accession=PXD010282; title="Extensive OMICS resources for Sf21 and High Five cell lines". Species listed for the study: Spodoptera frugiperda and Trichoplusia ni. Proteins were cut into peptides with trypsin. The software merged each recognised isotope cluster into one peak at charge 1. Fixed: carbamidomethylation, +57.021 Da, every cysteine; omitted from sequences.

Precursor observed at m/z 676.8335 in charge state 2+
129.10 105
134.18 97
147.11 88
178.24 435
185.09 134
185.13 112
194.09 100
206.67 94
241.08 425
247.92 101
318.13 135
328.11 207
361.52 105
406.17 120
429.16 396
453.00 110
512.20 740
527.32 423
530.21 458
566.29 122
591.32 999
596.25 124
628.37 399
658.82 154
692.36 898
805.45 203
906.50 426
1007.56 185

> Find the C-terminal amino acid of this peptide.
Lysine (K).

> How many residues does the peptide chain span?
Residue count: 12.

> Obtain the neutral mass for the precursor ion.
The m/z less the proton mass (1.00728), all multiplied by 2, is 1351.652 Da.

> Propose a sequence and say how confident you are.
1. [Acetyl]-TDSTTITPTM[Oxidation]VK | 99%

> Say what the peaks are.
129.10 [y1-H2O] | 147.11 [y1] | 241.08 [b2-H2O] | 318.13 [a3] | 328.11 [b3-H2O] | 429.16 [b4-H2O] | 527.32 [y5-CH4SO] | 530.21 [b5-H2O] | 591.32 [y5] | 628.37 [y6-CH4SO] | 692.36 [y6] | 805.45 [y7] | 906.50 [y8] | 1007.56 [y9]